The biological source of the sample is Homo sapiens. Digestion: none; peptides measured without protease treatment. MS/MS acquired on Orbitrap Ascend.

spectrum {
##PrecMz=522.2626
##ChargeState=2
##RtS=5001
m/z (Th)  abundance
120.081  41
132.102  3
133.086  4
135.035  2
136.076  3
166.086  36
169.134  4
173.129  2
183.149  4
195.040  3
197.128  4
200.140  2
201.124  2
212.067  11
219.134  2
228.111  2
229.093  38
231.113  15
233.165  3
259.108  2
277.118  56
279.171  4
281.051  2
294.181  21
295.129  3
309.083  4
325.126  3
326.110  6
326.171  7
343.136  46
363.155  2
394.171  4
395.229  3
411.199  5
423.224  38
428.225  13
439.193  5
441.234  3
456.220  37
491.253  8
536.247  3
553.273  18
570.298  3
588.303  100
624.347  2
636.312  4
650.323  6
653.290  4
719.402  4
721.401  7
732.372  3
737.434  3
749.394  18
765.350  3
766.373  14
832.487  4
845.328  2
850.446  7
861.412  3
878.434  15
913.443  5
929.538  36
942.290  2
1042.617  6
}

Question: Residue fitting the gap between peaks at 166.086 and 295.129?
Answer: The spacing comes out at 129.043. That corresponds to glutamate (E), residue mass 129.043.

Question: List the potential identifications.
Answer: NNNIPPVEF
Posterior probability: 0.99
Runners-up: none

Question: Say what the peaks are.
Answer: 120.08 (imm. F), 166.09 (y1), 169.13 (internal-PV-CO), 197.13 (internal-PV), 212.07 (b2-NH3), 229.09 (b2), 277.12 (y2-H2O), 294.18 (internal-PPV), 295.13 (y2), 325.13 (b3-H2O), 326.11 (b3-NH3), 326.17 (internal-PVE), 343.14 (b3), 423.22 (internal-PPVE), 428.23 (a4), 439.19 (b4-NH3), 456.22 (b4), 491.25 (y4), 536.25 (b5-NH3), 553.27 (b5), 570.30 (y5-H2O), 588.30 (y5), 650.32 (b6), 721.40 (a7), 732.37 (b7-NH3), 749.39 (b7), 850.45 (a8), 861.41 (b8-NH3), 878.43 (b8)

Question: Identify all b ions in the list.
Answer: b2, b3, b4, b5, b6, b7 and b8.

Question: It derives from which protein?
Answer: Nucleoporin p54 (NUP54, Q7Z3B4), residues 156 to 164.

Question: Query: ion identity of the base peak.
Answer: m/z 588.303 corresponds to y5, i.e. the last 5 residues (PPVEF), charge 1+.